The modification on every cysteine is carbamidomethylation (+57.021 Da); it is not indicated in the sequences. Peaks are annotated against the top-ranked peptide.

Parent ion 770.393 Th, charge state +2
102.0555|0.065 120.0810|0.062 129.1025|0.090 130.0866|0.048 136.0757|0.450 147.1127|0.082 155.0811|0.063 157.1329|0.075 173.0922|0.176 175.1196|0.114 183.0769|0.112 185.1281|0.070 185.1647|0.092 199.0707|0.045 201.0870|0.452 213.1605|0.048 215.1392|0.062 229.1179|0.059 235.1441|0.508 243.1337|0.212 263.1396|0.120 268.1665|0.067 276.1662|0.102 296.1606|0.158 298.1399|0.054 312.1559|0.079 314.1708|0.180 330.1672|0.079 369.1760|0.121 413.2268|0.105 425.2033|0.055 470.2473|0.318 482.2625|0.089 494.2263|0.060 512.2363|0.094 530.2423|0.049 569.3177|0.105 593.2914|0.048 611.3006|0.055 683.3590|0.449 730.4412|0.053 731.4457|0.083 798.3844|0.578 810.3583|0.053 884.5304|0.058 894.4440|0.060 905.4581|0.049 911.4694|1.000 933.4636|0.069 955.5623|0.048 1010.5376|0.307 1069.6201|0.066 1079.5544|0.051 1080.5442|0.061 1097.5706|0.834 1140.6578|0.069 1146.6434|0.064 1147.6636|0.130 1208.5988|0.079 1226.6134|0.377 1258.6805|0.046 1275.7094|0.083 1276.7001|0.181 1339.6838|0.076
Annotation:
- 175.12: y1
- 276.17: y2
- 413.23: y3
- 470.25: y4
- 569.32: y5
- 683.36: y6
- 798.38: y7
- 911.47: y8
- 1010.54: y9
- 1097.57: y10
- 1226.61: y11
- 201.09: b2
- 314.17: b3
- 530.24: b5
- 894.44: y8-NH3
- 1079.55: y10-H2O
- 1080.54: y10-NH3
- 1208.60: y11-H2O
- 183.08: b2-H2O
- 296.16: b3-H2O
- 425.20: b4-H2O
- 512.24: b5-H2O
- 611.30: b6-H2O
- 102.06: a1
- 173.09: a2
- 157.13: internal AL-CO
- 185.13: internal AL
- 185.16: internal VL-CO
- 213.16: internal VL
- 215.14: internal LE-CO
- 229.12: internal LD
- 243.13: internal LE
- 312.16: internal LES-H2O
- 330.17: internal LES
Proposed sequence: EALESVLDNVGHTR
Confidence: high, 99%
PTMs: none
Elemental formula: C64H106N20O24
Theoretical neutral mass: 1538.7689 Da
Share of listed intensity explained: 69%
Bonds covered: 12 of 13
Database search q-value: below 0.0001
Protein: Methyl-accepting chemotaxis protein (HCBAA847_2185, A0AAI8MPP3)
Taxon: Helicobacter cinaedi
Measured neutral mass: 1538.771 Da

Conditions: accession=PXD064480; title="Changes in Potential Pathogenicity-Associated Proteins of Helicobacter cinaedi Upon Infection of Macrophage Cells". Organism: Helicobacter cinaedi CCUG 18818 = ATCC BAA-847. The proteins had been digested by trypsin. Data acquired on Q Exactive HF.